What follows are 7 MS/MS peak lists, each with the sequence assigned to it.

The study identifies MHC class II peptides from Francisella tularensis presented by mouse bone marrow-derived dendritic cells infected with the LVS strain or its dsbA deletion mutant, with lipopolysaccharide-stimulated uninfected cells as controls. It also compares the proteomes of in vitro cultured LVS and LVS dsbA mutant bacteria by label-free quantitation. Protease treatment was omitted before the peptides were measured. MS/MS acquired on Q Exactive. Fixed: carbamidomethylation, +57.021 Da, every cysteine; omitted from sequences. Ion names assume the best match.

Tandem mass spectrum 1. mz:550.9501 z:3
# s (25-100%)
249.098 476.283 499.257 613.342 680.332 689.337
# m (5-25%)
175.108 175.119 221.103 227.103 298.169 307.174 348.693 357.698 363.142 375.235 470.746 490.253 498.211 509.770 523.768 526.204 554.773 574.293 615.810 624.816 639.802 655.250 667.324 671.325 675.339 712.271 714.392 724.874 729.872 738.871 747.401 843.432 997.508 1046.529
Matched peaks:
- y2, 175.11
- b10, 1046.53
- b10++, 523.77
- b11++, 574.29
- b12++, 624.82
- b13++, 689.34
- b14++, 738.87
- y12-NH3++, 675.34
- b12-H2O++, 615.81
- b13-H2O++, 680.33
- b14-H2O++, 729.87
Leading candidate: VGAGHFRSPHTTEVVG [0.90]
Theoretical neutral mass: 1649.8274 Da; Cleavages seen: 5 of 15; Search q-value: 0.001

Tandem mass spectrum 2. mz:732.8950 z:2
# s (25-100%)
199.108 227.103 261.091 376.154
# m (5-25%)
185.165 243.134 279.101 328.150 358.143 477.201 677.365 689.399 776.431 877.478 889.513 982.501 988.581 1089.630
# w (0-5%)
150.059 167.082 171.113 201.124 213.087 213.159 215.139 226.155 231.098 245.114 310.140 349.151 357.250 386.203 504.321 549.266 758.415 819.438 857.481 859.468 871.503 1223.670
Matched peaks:
- y1, 150.06
- y2, 279.10
- y3, 376.15
- y4, 477.20
- b2, 213.16
- b4, 504.32
- b6, 689.40
- b7, 776.43
- b8, 889.51
- b9, 988.58
- b10, 1089.63
- y2-H2O, 261.09
- y3-H2O, 358.14
- b7-H2O, 758.42
- b8-H2O, 871.50
- a2, 185.17
- internal TP-CO, 171.11
- internal TP, 199.11
- internal SL, 201.12
- internal PE, 227.10
- internal TPE-H2O, 310.14
- internal TPE, 328.15
- internal YNA, 349.15
- internal NASL, 386.20
Leading candidate: IVKYNASLVTPEM [0.99]
Theoretical neutral mass: 1463.7694 Da; Cleavages seen: 9 of 12; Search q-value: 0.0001

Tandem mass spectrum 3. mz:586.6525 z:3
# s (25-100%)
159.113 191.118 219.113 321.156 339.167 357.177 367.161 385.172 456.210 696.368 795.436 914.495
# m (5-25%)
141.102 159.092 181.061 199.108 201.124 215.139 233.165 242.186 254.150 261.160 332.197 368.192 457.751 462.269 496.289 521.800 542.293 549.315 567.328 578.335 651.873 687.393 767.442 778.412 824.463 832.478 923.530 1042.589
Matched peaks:
- y9, 914.50
- y9++, 457.75
- y10, 1042.59
- y10++, 521.80
- y11++, 578.34
- y12++, 651.87
- y13++, 687.39
- b4, 385.17
- b5, 456.21
- y2-H2O, 201.12
- b2-H2O, 181.06
- b4-H2O, 367.16
- a4, 357.18
- internal PGV, 254.15
- internal AFI, 332.20
- internal PGVN, 368.19
- internal PGVNK, 496.29
- internal PGVNKA, 567.33
Leading candidate: [-17.0265]-QSSVAFIKPGVNKAEVT [0.90]
Theoretical neutral mass: 1756.9359 Da; Cleavages seen: 5 of 16; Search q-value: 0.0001

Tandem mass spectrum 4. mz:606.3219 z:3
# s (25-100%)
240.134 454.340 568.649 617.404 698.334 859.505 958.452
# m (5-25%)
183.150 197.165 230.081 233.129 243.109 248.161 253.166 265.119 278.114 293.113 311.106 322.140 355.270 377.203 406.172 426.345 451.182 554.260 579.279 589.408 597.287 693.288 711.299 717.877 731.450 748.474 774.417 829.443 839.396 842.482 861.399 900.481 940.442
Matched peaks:
- y2, 248.16
- y3, 377.20
- y5, 597.29
- y6, 698.33
- y7, 861.40
- y8, 958.45
- b3, 355.27
- b4, 454.34
- b5, 617.40
- b6, 731.45
- b7, 859.51
- y5-H2O, 579.28
- y8-H2O, 940.44
- b7-NH3, 842.48
- a4, 426.35
- a5, 589.41
- internal NQ, 243.11
- internal YT, 265.12
- internal YN, 278.11
- internal YE, 293.11
- internal YTG, 322.14
- internal YNQ, 406.17
- internal TGYE, 451.18
- internal PYTGYE, 711.30
Leading candidate: KIIVYNQPYTGYEKT [0.99]
Theoretical neutral mass: 1815.9407 Da; Cleavages seen: 10 of 14; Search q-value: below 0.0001

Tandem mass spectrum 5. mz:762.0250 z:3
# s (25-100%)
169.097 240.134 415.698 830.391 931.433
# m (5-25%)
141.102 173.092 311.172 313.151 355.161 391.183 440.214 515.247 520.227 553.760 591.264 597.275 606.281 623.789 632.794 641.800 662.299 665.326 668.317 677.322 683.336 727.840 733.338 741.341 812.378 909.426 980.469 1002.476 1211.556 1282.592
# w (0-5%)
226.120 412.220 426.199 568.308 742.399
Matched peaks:
- y3, 391.18
- y4, 520.23
- y5, 591.26
- y6, 662.30
- y7, 733.34
- y8, 830.39
- y8++, 415.70
- y9, 931.43
- y10, 1002.48
- b2, 169.10
- b3, 240.13
- b4, 311.17
- b5, 426.20
- b7, 683.34
- b8, 812.38
- b9, 909.43
- b10, 980.47
- b13, 1211.56
- b13++, 606.28
- b14, 1282.59
- b14++, 641.80
- b15++, 677.32
- b16++, 727.84
- b7-H2O, 665.33
- b12-H2O++, 553.76
- b13-H2O++, 597.28
- b14-H2O++, 632.79
- b15-H2O++, 668.32
- a2, 141.10
- internal AT, 173.09
- internal PASG, 313.15
- internal PAAD, 355.16
- internal PAAAE, 440.21
- internal PAAAEK, 568.31
Leading candidate: APAADKEEPASGSAATPAAAEKDE [0.99]
Theoretical neutral mass: 2283.0503 Da; Cleavages seen: 17 of 23; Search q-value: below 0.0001

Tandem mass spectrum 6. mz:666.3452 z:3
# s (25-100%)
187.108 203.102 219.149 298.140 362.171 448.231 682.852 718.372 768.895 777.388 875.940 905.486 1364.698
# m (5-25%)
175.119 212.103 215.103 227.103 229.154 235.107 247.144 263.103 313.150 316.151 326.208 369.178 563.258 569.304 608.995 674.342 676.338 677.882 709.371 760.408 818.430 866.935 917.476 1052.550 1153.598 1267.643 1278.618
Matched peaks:
- y1, 175.12
- y3, 448.23
- y4, 563.26
- y5, 676.34
- y6, 777.39
- y7, 905.49
- y8, 1052.55
- y9, 1153.60
- y10, 1267.64
- y11, 1364.70
- y11++, 682.85
- y12++, 718.37
- y13++, 768.90
- y14++, 818.43
- y15++, 875.94
- b2, 247.14
- b3, 362.17
- y11-NH3++, 674.34
- y15-H2O++, 866.94
- b13-NH3++, 709.37
- a2, 219.15
- internal DV-CO, 187.11
- internal PN, 212.10
- internal DV, 215.10
- internal FD-CO, 235.11
- internal FD, 263.10
- internal DVT-H2O, 298.14
- internal PNT, 313.15
- internal DVT, 316.15
Leading candidate: VFDVTAPNTFKTLDSWR [0.99]
Theoretical neutral mass: 1996.0054 Da; Cleavages seen: 14 of 16; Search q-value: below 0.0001

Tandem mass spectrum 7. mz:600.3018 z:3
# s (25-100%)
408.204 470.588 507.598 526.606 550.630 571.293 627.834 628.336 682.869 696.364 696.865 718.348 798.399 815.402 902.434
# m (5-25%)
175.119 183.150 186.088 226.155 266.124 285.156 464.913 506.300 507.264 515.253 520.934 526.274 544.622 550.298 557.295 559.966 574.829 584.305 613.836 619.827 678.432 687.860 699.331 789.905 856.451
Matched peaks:
- y1, 175.12
- y7, 718.35
- y8, 815.40
- y8++, 408.20
- y9, 902.43
- b6, 584.31
- b7, 699.33
- b8, 798.40
Leading candidate: DPKTAADVVSPGANSVDR [0.90]
Theoretical neutral mass: 1797.8857 Da; Cleavages seen: 7 of 17; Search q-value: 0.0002